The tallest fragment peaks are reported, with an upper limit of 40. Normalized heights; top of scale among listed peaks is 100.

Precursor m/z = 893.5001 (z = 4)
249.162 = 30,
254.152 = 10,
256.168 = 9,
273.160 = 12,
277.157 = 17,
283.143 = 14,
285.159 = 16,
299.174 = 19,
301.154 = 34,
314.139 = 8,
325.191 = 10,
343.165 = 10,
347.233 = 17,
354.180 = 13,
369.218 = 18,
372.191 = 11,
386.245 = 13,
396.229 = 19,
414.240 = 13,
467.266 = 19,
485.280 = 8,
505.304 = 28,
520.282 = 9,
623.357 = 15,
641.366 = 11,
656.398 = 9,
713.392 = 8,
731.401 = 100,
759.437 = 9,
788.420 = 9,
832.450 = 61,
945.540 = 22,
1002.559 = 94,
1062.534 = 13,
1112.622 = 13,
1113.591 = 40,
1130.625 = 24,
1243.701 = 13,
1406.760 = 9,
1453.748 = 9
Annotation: no ion series assigned
Proposed peptide: unassigned
Observed mass: 3569.971 Da

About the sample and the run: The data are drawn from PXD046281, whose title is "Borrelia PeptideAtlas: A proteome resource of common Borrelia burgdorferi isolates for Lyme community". Biological source: Borreliella burgdorferi. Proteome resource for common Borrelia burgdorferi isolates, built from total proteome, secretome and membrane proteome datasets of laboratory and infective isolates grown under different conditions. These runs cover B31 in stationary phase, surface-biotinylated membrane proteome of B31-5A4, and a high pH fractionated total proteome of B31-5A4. Sample conditions: strain: B31; time: stationary phase; method: Q Exactive.